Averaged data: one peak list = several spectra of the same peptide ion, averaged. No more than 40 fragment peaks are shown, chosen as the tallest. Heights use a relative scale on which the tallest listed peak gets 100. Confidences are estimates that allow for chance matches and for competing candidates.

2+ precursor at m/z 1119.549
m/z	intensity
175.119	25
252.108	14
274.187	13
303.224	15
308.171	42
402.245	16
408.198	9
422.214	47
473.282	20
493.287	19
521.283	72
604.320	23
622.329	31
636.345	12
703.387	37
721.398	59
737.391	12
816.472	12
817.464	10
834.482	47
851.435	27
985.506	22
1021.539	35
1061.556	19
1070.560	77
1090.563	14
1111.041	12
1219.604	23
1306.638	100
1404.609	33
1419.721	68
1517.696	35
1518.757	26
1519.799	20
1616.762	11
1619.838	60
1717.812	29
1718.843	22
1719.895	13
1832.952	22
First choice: LGHNVTVISES(+79.97)GINTYAQVR (98%)
Cleavages seen: 14 of 19
From protein: Tryptophan biosynthesis protein TrpCF (trpC, P00909)
Position in protein: 206-225
Organism: Escherichia coli
Order not fixed by the main ion series: L1-H3, S9-S11, G12-I13
Peak identities:
- y1+, 175.12
- internal HN, 252.11
- y2+, 274.19
- b3+, 308.17
- y3+, 402.25
- internal GHNV, 408.20
- b4+, 422.21
- y4+, 473.28
- a5+, 493.29
- b5+, 521.28
- b6-H2O+, 604.32
- b6+, 622.33
- y5+, 636.35
- b7-H2O+, 703.39
- b7+, 721.40
- y6+, 737.39
- b8-H2O+, 816.47
- b8-H2O+ isotope, 817.46
- b8+, 834.48
- y7+, 851.44
- y18-H3PO4++, 985.51
- y9+, 1021.54
- precursor-H3PO4++, 1070.56
- y10-H3PO4+, 1090.56
- precursor-NH3++, 1111.04
- y11-H3PO4+, 1219.60
- y12-H3PO4+, 1306.64
- y12+, 1404.61
- y13-H3PO4+, 1419.72
- y13+, 1517.70
- y14+, 1616.76
- y15-H3PO4+, 1619.84
- y15+, 1717.81
- y15+ isotope, 1718.84
- y17-H3PO4+, 1832.95

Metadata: organism=Escherichia coli. Precursors were fragmented using HCD.